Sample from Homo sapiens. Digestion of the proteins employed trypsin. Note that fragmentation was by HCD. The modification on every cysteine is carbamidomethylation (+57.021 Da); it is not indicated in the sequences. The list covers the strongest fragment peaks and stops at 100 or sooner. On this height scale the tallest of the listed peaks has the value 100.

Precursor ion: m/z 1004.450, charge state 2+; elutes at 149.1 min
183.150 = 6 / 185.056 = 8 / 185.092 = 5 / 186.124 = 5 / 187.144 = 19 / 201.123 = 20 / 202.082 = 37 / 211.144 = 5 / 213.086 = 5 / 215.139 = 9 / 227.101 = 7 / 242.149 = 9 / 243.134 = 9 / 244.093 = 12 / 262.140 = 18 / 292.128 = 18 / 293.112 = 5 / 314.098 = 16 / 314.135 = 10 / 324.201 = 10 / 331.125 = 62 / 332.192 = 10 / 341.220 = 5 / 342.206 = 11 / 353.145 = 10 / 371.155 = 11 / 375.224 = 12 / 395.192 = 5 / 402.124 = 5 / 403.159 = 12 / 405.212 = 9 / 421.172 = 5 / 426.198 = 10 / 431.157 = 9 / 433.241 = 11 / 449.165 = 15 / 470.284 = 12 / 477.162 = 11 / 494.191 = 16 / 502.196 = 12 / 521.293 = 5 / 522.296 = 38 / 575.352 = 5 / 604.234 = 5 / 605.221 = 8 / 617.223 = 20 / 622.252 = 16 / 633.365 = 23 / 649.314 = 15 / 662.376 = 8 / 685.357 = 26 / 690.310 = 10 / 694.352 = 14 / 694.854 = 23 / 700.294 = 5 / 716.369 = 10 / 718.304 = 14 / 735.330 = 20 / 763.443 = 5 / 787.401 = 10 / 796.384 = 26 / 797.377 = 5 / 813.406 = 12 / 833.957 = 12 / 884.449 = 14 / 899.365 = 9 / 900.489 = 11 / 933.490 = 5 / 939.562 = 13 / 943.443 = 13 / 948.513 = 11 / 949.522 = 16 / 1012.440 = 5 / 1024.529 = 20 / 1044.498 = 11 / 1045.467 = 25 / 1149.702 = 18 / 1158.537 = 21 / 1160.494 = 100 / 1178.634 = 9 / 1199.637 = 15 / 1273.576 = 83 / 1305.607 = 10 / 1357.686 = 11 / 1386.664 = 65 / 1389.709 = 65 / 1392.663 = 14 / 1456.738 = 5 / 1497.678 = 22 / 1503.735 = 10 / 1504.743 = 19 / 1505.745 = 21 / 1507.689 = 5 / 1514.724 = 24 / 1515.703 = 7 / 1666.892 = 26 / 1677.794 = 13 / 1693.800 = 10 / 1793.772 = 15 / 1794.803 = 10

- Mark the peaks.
  1160.494  y9
1273.576  y10
1386.664  y11
331.125  b3
522.296  y4
202.082  b2
685.357  y5
796.384  y6-H2O
1045.467  y8
1514.724  y12
735.330  b6
292.128  int YQ
262.140  y2
494.191  b4
622.252  b5
314.098  b3-NH3
718.304  b6-NH3
1677.794  y13
375.224  y3
244.093  int NE
403.159  int EYQ-H2O
477.162  b4-NH3
405.212  int YQL
242.149  int QL
185.056  b2-NH3
605.221  b5-NH3
604.234  b5-H2O
797.377  y6-NH3
421.172  int EYQ
293.112  int EY

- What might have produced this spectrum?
  SNEYQLIDCAQ(deam)YFLDK
ID confidence: near certain, 99%